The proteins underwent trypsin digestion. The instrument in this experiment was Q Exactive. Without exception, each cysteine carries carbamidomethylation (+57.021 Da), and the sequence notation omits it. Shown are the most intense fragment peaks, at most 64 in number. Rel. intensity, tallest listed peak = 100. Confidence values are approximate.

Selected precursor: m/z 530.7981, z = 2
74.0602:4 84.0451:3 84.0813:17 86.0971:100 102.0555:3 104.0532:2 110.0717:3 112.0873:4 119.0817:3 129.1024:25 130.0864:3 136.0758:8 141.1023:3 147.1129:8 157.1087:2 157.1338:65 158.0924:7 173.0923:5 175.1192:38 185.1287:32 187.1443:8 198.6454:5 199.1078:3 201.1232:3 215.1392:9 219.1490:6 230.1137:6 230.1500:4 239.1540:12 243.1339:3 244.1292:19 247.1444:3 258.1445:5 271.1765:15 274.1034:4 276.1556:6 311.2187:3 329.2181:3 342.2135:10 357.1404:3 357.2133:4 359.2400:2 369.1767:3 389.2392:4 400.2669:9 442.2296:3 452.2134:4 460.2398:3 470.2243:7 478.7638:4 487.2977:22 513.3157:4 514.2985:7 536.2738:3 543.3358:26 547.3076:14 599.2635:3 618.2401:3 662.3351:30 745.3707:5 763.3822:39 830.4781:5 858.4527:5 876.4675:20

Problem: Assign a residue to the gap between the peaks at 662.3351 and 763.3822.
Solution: A gap of 101.0471 fits threonine (T), residue mass 101.0477.

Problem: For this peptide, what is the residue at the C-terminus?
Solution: K = lysine.

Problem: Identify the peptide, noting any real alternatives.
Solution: AIITN(+0.98)GTIEK
Match probability: 0.99

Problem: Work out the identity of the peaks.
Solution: 74.0602 (T immonium), 84.0451 (E-H2O immonium), 84.0813 (K-NH3 immonium), 86.0971 (L/I immonium), 102.0555 (E immonium), 129.1024 (y1-H2O), 130.0864 (y1-NH3), 147.1129 (y1), 157.1338 (a2), 185.1287 (b2), 187.1443 (internal IT-CO), 215.1392 (internal IT), 243.1339 (internal IE), 258.1445 (y2-H2O), 274.1034 (internal TN(+0.98)G), 276.1556 (y2), 389.2392 (y3), 547.3076 (y5), 662.3351 (y6), 745.3707 (y7-H2O), 763.3822 (y7), 858.4527 (y8-H2O), 876.4675 (y8)

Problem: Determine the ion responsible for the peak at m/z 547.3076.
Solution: Ion y5 is the peak at m/z 547.3076: the last 5 residues (GTIEK), charge 1+.